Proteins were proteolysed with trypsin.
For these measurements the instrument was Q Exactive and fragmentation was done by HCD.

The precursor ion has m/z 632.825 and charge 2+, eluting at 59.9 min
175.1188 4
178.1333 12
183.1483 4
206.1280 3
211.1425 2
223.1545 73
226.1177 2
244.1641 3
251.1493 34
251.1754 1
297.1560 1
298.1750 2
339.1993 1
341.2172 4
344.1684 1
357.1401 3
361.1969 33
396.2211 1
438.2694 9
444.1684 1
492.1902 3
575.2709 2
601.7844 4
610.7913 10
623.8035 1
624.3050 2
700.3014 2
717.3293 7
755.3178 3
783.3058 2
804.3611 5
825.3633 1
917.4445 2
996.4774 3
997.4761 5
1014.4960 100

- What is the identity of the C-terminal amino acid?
  R, that is, arginine.

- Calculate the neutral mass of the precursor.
  1263.635 Da = 2 × (m/z − 1.00728).

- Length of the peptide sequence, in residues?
  Residues: 11.

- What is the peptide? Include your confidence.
  HIPLSPGSDWR
Chance of being right: 0.99

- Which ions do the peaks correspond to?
  175.12 y1, 183.15 int(IP-CO), 211.14 int(IP), 223.15 a2, 251.15 b2, 298.18 int(PLS), 344.17 y2-NH3, 357.14 int(PGSD), 361.20 y2, 624.31 p-NH3 2+, 700.30 y6-NH3, 717.33 y6, 804.36 y7, 917.44 y8, 996.48 y9-H2O, 997.48 y9-NH3, 1014.50 y9